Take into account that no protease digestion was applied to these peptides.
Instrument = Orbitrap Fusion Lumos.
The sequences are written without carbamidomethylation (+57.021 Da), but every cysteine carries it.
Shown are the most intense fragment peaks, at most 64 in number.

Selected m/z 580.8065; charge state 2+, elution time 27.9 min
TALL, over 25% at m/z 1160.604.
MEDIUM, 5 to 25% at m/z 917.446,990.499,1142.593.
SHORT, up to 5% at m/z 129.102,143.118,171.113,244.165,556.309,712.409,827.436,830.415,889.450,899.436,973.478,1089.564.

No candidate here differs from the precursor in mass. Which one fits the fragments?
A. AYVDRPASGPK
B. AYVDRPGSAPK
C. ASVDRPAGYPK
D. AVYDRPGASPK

Candidate D. Count the b and y ions that match: 6 for A, 6 for B, 3 for C and 9 for D.

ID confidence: 0.99
Peak annotations: {"129.10": "y1-H2O", "143.12": "a2", "171.11": "b2", "244.17": "y2", "556.31": "y6", "712.41": "y7", "827.44": "y8", "830.42": "b8", "889.45": "a9", "899.44": "b9-H2O", "917.45": "b9", "973.48": "y9-NH3", "990.50": "y9", "1089.56": "y10", "1160.60": "prec"}